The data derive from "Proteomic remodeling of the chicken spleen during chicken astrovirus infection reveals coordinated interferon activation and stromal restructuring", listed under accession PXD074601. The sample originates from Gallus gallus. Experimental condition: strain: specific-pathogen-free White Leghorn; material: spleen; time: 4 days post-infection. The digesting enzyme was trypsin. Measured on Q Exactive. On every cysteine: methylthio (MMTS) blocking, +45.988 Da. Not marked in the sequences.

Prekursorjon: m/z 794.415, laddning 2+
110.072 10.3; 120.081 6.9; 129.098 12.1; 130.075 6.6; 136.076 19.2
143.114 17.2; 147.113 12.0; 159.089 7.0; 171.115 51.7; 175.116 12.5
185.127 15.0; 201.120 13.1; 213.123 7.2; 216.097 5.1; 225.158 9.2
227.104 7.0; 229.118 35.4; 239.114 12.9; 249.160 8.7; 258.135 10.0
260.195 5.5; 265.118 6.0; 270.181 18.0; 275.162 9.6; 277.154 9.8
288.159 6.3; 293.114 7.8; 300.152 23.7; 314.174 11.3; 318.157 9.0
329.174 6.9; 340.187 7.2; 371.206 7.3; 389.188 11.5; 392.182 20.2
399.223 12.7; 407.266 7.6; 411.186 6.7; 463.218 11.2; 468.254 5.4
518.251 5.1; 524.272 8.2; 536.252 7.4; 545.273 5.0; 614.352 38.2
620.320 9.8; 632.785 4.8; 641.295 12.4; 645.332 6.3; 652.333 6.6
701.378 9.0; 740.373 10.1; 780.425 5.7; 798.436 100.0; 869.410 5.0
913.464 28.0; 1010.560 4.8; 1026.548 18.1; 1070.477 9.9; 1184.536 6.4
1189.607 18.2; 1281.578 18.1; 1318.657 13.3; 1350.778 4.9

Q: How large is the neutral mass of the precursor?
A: The value is 1586.815 Da, the product of (m/z − 1.00728) and 2.

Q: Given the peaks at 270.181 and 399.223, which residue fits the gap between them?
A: The separation is 129.042, consistent with glutamate (E) at residue mass 129.043.

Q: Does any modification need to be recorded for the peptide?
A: No modifications to list.

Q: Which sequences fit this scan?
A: VAVEYLDPSPEIQK [almost certain]

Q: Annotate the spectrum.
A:
136.076: immonium Y
147.113: y1+
171.115: b2+
227.104: internal PE
249.160: internal YL-CO
265.118: internal EY-CO
270.181: b3+
277.154: internal YL
293.114: internal EY
340.187: internal PEI
392.182: internal VEY
399.223: b4+
411.186: internal PSPE
463.218: internal AVEY
524.272: internal PSPEI
614.352: y5+
652.333: internal PSPEIQ
701.378: y6+
780.425: y7-H2O+
798.436: y7+
913.464: y8+
1026.548: y9+
1189.607: y10+
1318.657: y11+
Further peaks fit a co-eluting peptide: IDAAQNWLADPNGGSEGEEHIR/3 at m/z 793.70, with b2+ 229.118, y6+ 740.373, y7+ 869.410, y11+ 1184.536, y12+ 1281.578